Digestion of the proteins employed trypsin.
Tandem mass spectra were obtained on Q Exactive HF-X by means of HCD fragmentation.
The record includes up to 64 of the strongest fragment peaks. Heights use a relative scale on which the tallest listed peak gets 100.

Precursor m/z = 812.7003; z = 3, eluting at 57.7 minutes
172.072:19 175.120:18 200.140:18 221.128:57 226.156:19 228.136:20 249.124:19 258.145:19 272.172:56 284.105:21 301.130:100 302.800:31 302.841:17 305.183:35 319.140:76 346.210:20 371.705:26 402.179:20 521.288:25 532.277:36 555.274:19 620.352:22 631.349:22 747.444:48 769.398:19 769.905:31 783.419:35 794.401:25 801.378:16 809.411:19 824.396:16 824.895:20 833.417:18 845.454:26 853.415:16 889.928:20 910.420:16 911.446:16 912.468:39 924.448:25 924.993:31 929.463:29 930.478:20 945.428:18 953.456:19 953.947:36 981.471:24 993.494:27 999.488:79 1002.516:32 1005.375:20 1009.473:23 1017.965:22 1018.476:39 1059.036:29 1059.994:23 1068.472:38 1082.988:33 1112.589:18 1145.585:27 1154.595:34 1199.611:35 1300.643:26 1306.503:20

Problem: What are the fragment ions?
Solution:
ion	m/z
y4	521.288
y5 +V	620.352
y6 +Y	783.419
y7 +E	912.468
y8 +S	999.488
y9 +L	1112.589
y10 +S	1199.611
y11 +T	1300.643
y16++	910.420
y18++ +SQ	1017.965
y19++ +T	1068.472
b2 +YH	301.130
b3 +T	402.179
b9	1005.375
y8-H2O	981.471
b12-H2O	1306.503

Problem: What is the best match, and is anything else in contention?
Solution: YHTSQSGDEMTSLSEYVSRMK
Assignment confidence: 0.99

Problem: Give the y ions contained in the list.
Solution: y4, y5, y6, y7, y8, y9, y10, y11, y16, y18 and y19.